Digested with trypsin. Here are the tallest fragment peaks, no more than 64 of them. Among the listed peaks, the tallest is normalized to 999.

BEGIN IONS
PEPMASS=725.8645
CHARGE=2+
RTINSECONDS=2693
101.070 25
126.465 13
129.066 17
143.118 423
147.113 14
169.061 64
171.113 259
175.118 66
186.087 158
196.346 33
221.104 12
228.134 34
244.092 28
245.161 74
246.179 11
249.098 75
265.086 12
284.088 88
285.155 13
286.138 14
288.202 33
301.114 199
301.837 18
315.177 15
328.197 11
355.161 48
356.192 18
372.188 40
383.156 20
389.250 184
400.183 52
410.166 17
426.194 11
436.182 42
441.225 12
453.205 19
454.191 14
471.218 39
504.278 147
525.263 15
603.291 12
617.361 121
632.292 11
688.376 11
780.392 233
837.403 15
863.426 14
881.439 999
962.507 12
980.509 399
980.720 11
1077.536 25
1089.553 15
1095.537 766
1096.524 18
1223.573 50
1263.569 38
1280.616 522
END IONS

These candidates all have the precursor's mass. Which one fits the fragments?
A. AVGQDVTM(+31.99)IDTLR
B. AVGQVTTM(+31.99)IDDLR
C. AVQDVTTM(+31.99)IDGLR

A, i.e. AVGQDVTM(+31.99)IDTLR. A count of matched b and y ions gives 15 for A, 8 for B and 5 for C.

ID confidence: 90%
Identified fragments: 175.12 y_1 | 288.20 y_2 | 389.25 y_3 | 504.28 y_4 | 617.36 y_5 | 780.39 y_6 | 881.44 y_7 | 441.23 y_7++ | 980.51 y_8 | 1095.54 y_9 | 1280.62 y_11 | 171.11 b_2 | 228.13 b_3 | 356.19 b_4 | 471.22 b_5 | 863.43 y_7-H2O | 962.51 y_8-H2O | 1077.54 y_9-H2O | 603.29 y_10-H2O++ | 632.29 y_11-NH3++ | 453.21 b_5-H2O | 454.19 b_5-NH3 | 143.12 a_2 | 328.20 a_4 | 186.09 GQ internal | 244.09 QD internal | 265.09 TM(+31.99) internal | 285.16 VGQ internal | 301.11 GQD internal | 400.18 VGQD internal | 101.07 imm Q